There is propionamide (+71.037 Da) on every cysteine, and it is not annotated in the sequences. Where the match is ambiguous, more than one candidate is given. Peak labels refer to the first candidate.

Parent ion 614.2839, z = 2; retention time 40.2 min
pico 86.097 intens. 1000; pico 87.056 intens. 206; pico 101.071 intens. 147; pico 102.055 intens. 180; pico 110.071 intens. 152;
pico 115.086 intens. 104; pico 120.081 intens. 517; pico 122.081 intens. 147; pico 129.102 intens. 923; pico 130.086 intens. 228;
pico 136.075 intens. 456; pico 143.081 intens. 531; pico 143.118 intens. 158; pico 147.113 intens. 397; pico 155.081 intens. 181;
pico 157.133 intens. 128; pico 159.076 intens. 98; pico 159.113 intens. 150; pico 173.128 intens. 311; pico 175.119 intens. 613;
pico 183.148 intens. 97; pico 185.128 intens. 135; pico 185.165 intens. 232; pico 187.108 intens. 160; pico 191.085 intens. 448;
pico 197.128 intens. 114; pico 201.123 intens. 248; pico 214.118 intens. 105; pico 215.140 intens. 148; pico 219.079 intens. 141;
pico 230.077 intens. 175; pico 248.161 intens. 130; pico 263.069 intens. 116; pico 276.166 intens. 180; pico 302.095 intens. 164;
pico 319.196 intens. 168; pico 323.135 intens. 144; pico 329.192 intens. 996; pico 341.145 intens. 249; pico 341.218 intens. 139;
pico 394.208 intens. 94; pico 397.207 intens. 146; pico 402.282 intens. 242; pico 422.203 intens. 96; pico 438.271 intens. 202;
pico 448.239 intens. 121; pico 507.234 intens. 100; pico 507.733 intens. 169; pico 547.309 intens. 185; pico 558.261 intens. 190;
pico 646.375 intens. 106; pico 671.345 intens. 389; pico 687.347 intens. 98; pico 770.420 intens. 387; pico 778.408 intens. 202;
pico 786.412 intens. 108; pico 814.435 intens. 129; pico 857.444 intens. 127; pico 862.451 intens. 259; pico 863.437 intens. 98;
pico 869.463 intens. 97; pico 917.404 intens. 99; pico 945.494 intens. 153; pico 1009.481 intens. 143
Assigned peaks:
147.113  y(1)
248.161  y(2)
319.196  y(3)
448.239  y(4)
547.309  y(5)
646.375  y(6)
862.451  y(8)
1009.481  y(9)
219.079  b(2)
129.102  y(1)-18
130.086  y(1)-17
191.085  a(2)
102.055  imm(E)
Assignment: SMM(ox)DTVVEATK
Confidence in the match: very high
Modifications: oxidation on M3
Formula: C49H86N12O20S2
Calculated monoisotopic mass: 1226.5523 Da
Precursor error: +0.8 ppm
Share of listed intensity explained: 23%
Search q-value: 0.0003
From protein: Phosphoglycerate kinase (PANT1444_LOCUS7628, A0A7S0HER1)
Precursor neutral mass: 1226.553 Da
Residues the ladder does not order: S1-M2, D4-T5

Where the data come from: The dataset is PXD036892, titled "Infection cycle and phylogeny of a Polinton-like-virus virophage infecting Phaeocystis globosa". Experimental condition: method: Q Exactive HF. Peptides were produced with trypsin as the protease. For these spectra the fragmentation method was HCD.